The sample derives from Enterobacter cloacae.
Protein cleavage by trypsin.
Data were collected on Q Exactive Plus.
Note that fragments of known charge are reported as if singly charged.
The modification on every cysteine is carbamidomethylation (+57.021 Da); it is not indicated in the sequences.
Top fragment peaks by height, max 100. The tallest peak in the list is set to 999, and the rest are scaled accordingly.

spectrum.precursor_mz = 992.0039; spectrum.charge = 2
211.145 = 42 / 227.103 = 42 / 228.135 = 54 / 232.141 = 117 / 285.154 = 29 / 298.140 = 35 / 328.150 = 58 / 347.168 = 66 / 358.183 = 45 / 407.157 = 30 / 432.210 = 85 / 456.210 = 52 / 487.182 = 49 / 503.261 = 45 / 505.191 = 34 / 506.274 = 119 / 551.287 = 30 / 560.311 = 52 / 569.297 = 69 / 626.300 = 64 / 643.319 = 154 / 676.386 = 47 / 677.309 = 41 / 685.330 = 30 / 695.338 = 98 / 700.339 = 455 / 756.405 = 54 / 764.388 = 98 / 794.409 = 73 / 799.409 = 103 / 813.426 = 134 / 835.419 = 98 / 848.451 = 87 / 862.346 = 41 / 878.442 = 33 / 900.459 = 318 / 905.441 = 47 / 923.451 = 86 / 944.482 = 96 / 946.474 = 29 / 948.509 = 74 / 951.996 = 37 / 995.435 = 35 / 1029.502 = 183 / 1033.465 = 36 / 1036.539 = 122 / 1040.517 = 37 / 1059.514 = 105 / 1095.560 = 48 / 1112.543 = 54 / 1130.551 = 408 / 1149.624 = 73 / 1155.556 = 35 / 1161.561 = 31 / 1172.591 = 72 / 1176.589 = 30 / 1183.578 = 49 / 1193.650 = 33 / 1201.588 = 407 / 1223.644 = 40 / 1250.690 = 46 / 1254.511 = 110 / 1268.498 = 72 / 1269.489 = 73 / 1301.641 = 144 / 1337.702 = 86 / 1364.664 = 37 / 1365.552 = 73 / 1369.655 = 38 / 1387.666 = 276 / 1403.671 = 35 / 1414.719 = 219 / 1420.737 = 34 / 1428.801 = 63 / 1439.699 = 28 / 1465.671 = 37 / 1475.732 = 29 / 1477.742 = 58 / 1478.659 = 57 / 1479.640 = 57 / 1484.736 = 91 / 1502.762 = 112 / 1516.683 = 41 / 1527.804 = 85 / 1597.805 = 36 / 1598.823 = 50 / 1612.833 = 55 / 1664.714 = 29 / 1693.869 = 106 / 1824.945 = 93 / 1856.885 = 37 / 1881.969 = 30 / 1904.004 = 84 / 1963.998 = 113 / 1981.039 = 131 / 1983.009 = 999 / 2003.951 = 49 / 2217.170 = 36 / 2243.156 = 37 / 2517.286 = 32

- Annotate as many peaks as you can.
  228.135	a3
456.210	b5
506.274	y4
551.287	b6-H2O
569.297	b6
676.386	y6
944.482	y8
1059.514	y9
1155.556	y10-NH3
1172.591	y10
1176.589	b11
1301.641	y11
1364.664	b13
1414.719	y12
1477.742	b14
1527.804	y13
1598.823	y14
1824.945	y16
1881.969	y17
1983.009	precursor

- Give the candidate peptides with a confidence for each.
  1. TGPEAILELDHMGLPFSR: very high, 99%

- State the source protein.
  Succinate dehydrogenase flavoprotein subunit (sdhA, A0A0M7D1K1), residues 91 to 108; number of other genes with the same peptide: 3.

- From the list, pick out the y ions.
  y4, y6, y8, y9, y10, y11, y12, y13, y14, y16 and y17.